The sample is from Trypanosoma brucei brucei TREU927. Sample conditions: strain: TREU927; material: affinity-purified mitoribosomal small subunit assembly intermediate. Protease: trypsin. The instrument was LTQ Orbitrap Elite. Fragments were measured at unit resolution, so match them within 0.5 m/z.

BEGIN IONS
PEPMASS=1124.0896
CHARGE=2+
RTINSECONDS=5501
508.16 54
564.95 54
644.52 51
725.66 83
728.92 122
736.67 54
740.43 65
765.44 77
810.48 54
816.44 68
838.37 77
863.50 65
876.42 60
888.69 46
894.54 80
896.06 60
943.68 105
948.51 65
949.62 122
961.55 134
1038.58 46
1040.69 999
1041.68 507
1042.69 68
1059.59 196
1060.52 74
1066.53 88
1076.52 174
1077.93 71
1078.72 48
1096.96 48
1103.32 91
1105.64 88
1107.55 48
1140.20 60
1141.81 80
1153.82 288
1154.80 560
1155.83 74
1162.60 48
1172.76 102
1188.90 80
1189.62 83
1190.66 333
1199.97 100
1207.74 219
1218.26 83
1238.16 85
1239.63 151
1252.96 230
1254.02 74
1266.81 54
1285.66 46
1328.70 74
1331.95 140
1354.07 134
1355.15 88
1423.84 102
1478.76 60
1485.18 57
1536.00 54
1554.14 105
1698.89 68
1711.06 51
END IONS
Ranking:
1) NVGMEYAETVLPSLVNEIIR [0.90]
Mods: none; Formula: C99H163N25O32S; Theoretical neutral mass: 2246.1617 Da; Intensity explained: 46%; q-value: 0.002; From protein: Prohibitin (Tb10.70.2920, Q4FKP3); Location: 130-149; Measured neutral mass: 2246.165 Da; Order not shown by the fragments: N1-Y6, S13-V15, N16-R20
Fragment matches:
644.52  y5
725.66  y6-18
765.44  b7
876.42  b8-18
894.54  b8
943.68  y8
1040.69  y9
1041.68  y9 iso1
1153.82  y10
1189.62  b11-18
1190.66  b11-17
1207.74  b11
1252.96  y11
1254.02  y11 iso1
1354.07  y12
1355.15  y12 iso1
1536.00  y14-18
1554.14  y14